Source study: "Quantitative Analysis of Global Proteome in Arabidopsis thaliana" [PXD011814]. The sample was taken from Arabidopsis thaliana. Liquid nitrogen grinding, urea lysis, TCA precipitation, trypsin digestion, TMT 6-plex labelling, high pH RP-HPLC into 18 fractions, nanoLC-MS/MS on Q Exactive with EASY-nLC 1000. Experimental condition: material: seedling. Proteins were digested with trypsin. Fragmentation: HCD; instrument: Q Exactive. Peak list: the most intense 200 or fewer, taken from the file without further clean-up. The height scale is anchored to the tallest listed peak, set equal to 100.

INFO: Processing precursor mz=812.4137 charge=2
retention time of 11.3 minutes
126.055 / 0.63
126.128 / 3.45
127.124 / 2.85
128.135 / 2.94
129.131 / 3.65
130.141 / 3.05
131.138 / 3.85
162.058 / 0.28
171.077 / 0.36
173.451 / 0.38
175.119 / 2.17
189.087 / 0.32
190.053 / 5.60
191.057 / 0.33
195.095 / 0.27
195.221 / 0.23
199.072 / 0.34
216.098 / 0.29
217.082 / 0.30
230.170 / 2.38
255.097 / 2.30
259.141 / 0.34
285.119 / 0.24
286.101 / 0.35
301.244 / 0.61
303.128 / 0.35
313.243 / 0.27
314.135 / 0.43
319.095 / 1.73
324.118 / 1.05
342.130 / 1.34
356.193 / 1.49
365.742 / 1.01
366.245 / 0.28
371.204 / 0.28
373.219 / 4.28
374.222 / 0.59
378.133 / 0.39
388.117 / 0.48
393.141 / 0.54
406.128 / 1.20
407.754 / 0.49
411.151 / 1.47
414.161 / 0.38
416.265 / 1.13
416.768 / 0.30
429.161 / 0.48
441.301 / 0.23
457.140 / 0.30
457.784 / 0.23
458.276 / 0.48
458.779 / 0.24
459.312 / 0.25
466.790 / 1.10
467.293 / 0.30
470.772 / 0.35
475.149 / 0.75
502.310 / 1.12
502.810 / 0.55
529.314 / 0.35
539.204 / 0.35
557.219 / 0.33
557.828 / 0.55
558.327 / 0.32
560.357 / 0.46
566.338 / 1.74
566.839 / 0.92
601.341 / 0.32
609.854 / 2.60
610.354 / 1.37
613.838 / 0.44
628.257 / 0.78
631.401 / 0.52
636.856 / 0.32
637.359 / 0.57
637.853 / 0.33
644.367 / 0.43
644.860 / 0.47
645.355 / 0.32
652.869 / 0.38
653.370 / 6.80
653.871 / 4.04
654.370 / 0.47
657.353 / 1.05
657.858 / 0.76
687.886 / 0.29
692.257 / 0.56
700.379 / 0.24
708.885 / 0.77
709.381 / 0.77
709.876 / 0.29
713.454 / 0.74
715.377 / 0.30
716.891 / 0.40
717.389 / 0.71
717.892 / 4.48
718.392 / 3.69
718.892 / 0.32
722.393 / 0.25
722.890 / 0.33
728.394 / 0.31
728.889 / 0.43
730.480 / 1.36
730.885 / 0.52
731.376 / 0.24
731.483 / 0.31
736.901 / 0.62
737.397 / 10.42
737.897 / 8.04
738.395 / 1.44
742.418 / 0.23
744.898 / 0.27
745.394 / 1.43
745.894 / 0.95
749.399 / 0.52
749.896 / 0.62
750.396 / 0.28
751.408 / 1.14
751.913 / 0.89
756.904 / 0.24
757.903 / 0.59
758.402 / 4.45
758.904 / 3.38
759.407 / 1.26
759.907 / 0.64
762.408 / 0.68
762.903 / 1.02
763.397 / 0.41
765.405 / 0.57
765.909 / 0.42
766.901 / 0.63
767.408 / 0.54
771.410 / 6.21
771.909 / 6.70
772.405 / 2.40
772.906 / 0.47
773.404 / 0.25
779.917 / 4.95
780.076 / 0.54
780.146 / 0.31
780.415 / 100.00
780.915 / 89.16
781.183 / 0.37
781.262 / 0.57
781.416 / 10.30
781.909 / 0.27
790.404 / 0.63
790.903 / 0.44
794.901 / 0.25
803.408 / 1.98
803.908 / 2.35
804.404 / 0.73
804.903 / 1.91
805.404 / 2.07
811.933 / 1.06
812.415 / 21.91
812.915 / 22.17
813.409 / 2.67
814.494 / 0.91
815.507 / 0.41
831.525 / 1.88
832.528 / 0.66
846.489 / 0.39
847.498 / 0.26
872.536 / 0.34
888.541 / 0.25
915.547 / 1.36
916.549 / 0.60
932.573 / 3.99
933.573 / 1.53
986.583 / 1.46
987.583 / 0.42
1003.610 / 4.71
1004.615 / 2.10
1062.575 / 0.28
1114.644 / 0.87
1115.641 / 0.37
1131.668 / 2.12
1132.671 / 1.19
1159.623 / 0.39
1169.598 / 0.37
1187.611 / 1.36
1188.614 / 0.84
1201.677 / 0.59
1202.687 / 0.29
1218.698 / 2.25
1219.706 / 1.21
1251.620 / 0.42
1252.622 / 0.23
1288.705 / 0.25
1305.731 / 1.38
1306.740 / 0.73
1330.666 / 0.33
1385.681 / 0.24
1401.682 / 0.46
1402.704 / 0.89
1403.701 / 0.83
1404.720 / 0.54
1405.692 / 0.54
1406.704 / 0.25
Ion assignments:
- 175.119: y1 +R
- 373.219: y3 +PT
- 730.480: y4 +K(+229.16)
- 831.525: y5 +T
- 932.573: y6 +T
- 466.790: y6²⁺
- 1003.610: y7 +A
- 502.310: y7²⁺
- 1131.668: y8 +Q
- 566.338: y8²⁺
- 1218.698: y9 +S
- 609.854: y9²⁺
- 1305.731: y10 +S
- 653.370: y10²⁺
- 717.892: y11²⁺ +E
- 190.053: b1 +(+42.01)-M(+15.99)
- 319.095: b2 +E
- 406.128: b3 +S
- 692.257: b6 +SQA
- 259.141: y2-NH3
- 356.193: y3-NH3
- 713.454: y4-NH3
- 814.494: y5-NH3
- 915.547: y6-NH3
- 457.784: y6-H2O²⁺
- 458.276: y6-NH3²⁺
- 986.583: y7-NH3
- 1114.644: y8-NH3
- 557.828: y8-NH3²⁺
- 1201.677: y9-NH3
- 601.341: y9-NH3²⁺
- 1288.705: y10-NH3
- 644.367: y10-H2O²⁺
- 644.860: y10-NH3²⁺
- 708.885: y11-H2O²⁺
- 709.381: y11-NH3²⁺
- 255.097: b2-CH4SO
- 342.130: b3-CH4SO
- 388.117: b3-H2O
- 429.161: b4-CH4SO
- 475.149: b4-H2O
- 557.219: b5-CH4SO
- 628.257: b6-CH4SO
- 1187.611: b9-CH4SO
- 162.058: a1
- 378.133: a3
- 780.415: prec-CH4SO²⁺
- 803.408: prec-H2O²⁺
- 803.908: prec-NH3²⁺
- 812.415: prec²⁺
- 285.119: int. SSQ-H2O
- 303.128: int. SSQ
- 560.357: int. TTK(+229.16)
- 631.401: int. ATTK(+229.16)
- 230.170: intact tag
- 126.128: reporter
- 127.124: reporter
- 128.135: reporter
- 129.131: reporter
- 130.141: reporter
- 131.138: reporter
- 191.057: b1 13C
- 374.222: y3 13C
- 458.779: y6-NH3²⁺ 13C
- 467.293: y6²⁺ 13C
- 502.810: y7²⁺ 13C
- 558.327: y8-NH3²⁺ 13C
- 566.839: y8²⁺ 13C
- 610.354: y9²⁺ 13C
- 653.871: y10²⁺ 13C
- 654.370: y10²⁺ 13C2
- 718.392: y11²⁺ 13C
- 718.892: y11²⁺ 13C2
- 731.483: y4 13C
- 780.915: prec-CH4SO²⁺ 13C
- 781.416: prec-CH4SO²⁺ 13C2
- 804.404: prec-NH3²⁺ 13C
- 812.915: prec²⁺ 13C
- 832.528: y5 13C
- 916.549: y6-NH3 13C
- 933.573: y6 13C
- 987.583: y7-NH3 13C
- 1004.615: y7 13C
- 1115.641: y8-NH3 13C
- 1132.671: y8 13C
- 1188.614: b9-CH4SO 13C
- 1202.687: y9-NH3 13C
- 1219.706: y9 13C
- 1306.740: y10 13C
Call: (+42.01)-M(+15.99)ESSQATTK(+229.16)PTR, 0.99
Modifications: acetylation on the N-terminus, oxidation on M1 and a TMT 6/10/11-plex tag on K9
Chemical formula: C63[13C]4H115N18[15N]O25S
Calculated monoisotopic mass: 1622.8137 Da
Error: -0.5 ppm
Bond coverage: 10 of 11
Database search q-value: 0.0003
Source protein: Probable histone H2A.5 (At5g27670, Q94F49)
Taxon: Arabidopsis thaliana